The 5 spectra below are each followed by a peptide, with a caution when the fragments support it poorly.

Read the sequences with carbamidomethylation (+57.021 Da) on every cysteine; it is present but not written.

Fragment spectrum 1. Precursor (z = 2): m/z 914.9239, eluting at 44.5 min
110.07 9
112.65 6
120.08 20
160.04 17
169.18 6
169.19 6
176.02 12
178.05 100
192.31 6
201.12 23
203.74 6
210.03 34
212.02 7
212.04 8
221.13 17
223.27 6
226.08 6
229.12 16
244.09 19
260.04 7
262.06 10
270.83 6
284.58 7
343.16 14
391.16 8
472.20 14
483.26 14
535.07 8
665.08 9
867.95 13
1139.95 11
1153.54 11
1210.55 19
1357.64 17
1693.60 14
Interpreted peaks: 201.12 is a2; 120.08 is immonium F; 1210.55 is y11; 1357.64 is y12; 229.12 is b2; 343.16 is b3; 483.26 is y4; 472.20 is b4; 1153.54 is y10; 110.07 is immonium H; 391.16 is int. NEF
Interpretation: DINEFGEAENNIHDLV (prob. 90%)

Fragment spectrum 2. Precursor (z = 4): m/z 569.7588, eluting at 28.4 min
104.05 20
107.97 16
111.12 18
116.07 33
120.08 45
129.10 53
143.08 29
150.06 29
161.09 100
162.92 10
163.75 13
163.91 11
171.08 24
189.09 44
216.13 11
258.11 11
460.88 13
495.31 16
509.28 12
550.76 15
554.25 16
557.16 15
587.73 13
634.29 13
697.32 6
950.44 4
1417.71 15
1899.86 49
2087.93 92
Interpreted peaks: 161.09 is a2; 2087.93 is y17; 1899.86 is b16; 189.09 is b2; 171.08 is b2-H2O; 509.28 is b9++; 258.11 is int. EQ; 950.44 is b16++
Interpretation: TSTSRSRQLSLCDDYEEQT (prob. 60%)

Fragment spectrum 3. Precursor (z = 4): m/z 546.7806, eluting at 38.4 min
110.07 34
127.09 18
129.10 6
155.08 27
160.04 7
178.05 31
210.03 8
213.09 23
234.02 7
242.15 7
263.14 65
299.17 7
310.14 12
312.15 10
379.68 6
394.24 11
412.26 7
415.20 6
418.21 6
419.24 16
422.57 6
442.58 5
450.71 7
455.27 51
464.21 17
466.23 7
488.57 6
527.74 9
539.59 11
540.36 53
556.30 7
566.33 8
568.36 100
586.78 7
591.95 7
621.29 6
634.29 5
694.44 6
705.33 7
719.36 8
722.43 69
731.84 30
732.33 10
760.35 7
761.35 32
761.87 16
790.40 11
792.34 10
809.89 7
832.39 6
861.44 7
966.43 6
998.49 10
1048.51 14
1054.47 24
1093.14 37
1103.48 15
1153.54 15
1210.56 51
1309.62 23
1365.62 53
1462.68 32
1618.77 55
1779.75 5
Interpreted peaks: 1618.77 is y14; 1210.56 is y10; 110.07 is immonium H; 761.35 is y13++; 1309.62 is y11; 464.21 is int. PGPPD; 419.24 is y3; 310.14 is int. PPD; 790.40 is y6; 394.24 is b4-H2O; 998.49 is y8; 312.15 is int. PDV; 719.36 is y5; 566.33 is b6; 861.44 is y7; 809.89 is y14++; 299.17 is b3; 556.30 is y4; 412.26 is b4; 242.15 is b2; 621.29 is int. PPDVPD
Interpretation: QLGLPGPPDVPDHAAYHPFR (prob. 55%) or RQLGLPGPPDVPDHAAYHPF (prob. 35%)

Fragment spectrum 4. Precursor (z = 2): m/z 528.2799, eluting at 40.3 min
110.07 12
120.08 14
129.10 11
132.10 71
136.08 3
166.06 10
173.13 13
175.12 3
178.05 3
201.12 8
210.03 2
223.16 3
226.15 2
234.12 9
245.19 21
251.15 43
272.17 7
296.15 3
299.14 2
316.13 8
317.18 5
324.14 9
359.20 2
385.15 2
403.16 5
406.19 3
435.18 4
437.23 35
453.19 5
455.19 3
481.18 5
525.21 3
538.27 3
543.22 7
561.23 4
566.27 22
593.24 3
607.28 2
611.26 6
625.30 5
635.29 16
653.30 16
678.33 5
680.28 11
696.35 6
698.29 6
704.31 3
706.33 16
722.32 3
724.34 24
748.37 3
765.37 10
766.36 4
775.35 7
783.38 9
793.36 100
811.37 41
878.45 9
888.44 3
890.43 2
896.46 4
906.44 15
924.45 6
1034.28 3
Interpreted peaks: 793.36 is b7-H2O; 132.10 is y1; 251.15 is b2; 811.37 is b7; 437.23 is b3; 724.34 is b6; 566.27 is b4; 245.19 is y2; 706.33 is b6-H2O; 635.29 is b5-H2O; 653.30 is b5; 906.44 is b8-H2O; 173.13 is int. SL-CO; 110.07 is immonium H; 783.38 is a7; 324.14 is int. HW; 201.12 is int. SL; 316.13 is int. WE; 924.45 is b8; 696.35 is a6; 403.16 is int. WES; 453.19 is int. HWE; 896.46 is a8; 435.18 is int. HWE-H2O; 223.16 is a2; 406.19 is b7++; 296.15 is int. HW-CO
Interpretation: IHWESASLL (prob. 95%)

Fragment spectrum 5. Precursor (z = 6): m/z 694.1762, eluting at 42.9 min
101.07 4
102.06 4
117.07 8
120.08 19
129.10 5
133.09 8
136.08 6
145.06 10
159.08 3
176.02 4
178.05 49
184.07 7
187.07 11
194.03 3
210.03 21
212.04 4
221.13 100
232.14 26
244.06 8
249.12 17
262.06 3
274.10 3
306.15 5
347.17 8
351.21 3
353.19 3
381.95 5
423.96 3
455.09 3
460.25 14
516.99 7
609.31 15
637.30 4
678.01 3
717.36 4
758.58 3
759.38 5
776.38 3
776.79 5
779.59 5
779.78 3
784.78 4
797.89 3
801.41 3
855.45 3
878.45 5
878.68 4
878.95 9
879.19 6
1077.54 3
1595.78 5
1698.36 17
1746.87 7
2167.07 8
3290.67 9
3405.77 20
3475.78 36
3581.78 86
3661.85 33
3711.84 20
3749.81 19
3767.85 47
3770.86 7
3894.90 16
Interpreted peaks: nothing assigned
Interpretation: unassigned

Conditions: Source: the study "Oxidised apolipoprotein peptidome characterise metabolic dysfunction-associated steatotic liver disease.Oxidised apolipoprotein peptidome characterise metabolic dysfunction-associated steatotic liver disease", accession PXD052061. Organism of origin: Homo sapiens. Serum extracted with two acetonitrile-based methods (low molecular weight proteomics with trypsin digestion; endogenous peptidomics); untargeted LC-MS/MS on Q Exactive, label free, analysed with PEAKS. Enzyme field: none; sample not digested. Instrument: Q Exactive.